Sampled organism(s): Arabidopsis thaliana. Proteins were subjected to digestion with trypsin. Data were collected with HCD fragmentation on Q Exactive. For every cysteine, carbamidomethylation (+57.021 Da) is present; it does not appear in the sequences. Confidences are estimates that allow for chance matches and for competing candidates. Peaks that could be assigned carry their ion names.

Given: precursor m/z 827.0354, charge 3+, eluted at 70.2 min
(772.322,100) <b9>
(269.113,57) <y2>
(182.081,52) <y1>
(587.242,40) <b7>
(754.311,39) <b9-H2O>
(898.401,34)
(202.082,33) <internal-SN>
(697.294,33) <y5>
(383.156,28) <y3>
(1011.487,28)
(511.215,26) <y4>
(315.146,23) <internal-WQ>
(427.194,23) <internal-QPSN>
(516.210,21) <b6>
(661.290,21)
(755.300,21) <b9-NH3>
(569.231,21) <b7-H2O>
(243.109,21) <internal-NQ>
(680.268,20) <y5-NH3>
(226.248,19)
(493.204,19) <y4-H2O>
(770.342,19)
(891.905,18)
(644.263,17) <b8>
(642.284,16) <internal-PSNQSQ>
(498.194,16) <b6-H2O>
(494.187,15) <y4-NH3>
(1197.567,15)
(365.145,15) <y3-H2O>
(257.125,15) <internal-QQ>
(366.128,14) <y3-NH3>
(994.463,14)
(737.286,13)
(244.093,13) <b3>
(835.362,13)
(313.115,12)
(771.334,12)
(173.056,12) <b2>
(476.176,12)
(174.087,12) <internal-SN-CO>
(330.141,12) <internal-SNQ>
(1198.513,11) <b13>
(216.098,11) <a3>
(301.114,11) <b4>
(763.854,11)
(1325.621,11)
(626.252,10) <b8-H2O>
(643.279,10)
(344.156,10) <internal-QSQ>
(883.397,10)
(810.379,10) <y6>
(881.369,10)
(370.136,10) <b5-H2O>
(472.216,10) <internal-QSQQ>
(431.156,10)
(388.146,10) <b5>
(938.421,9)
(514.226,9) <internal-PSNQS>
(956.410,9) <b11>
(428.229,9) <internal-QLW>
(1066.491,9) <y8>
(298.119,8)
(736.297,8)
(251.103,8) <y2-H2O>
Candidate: DGAGSQAGQPSNQSQQQLWQNSY
Match confidence: confident
Modified residues: none
Formula: C102H151N33O40
Precursor mass error: +1.9 ppm
Bond coverage: 17 of 22
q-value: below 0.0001
Precursor neutral mass: 2478.084 Da
Order not fixed by the main ion series: D1-G2, P10-S11, N12-Q13, S14-Q15